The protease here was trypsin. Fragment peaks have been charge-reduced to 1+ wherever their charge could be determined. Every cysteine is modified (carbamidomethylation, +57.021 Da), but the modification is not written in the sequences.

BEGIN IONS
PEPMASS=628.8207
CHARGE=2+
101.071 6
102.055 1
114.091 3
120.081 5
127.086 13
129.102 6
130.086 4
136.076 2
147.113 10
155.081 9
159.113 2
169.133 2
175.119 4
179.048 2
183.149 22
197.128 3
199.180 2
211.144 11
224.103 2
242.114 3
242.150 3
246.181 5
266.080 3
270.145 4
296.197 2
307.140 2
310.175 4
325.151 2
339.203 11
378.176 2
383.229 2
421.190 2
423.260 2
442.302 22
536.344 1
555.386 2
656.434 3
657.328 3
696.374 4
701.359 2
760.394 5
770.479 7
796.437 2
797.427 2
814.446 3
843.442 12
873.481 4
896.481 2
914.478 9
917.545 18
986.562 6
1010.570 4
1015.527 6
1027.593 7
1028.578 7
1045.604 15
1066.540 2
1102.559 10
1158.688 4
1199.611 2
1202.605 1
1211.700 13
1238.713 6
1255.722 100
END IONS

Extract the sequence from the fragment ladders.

The 2+ precursor ion, m/z 628.8207, has neutral mass 1255.627 Da.

y-ion ladder, read starting at the C-terminus, from H2O plus a proton (19.018):
y1 147.113: +128.095 = K
y2 310.175: +163.062 = Y
y3 423.260: +113.085 = L/I
y4 536.344: +113.084 = L/I
y5 696.374: +160.030 = C(+57.02)
y6 843.442: +147.068 = F
y7 914.478: +71.036 = A
y8 1015.527: +101.049 = T
y9 1102.559: +87.032 = S
y10 1199.611: +97.052 = P
What remains between the final y ion and the whole peptide (MH+)? 57.02 = G

b series, read from the N-terminus, beginning at a proton (1.007):
b2 155.081: +154.074 = a gap (could be G + P, in either order)
b3 242.114: +87.033 = S

Matched peptide: GPSTAFCLLYK. Calculated mass: 1255.627 Da. The steps do not tell L from I, so the letters chosen there are not shown by the ladders.

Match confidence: firm
Interpreted peaks:
  147.11 y_1
  310.18 y_2
  423.26 y_3
  536.34 y_4
  696.37 y_5
  843.44 y_6
  914.48 y_7
  1015.53 y_8
  1102.56 y_9
  1199.61 y_10
  155.08 b_2
  242.11 b_3
  129.10 y_1-18
  130.09 y_1-17
  224.10 b_3-18
  325.15 b_4-18
  127.09 a_2
  421.19 int(FCL)
  120.08 imm F
  136.08 imm Y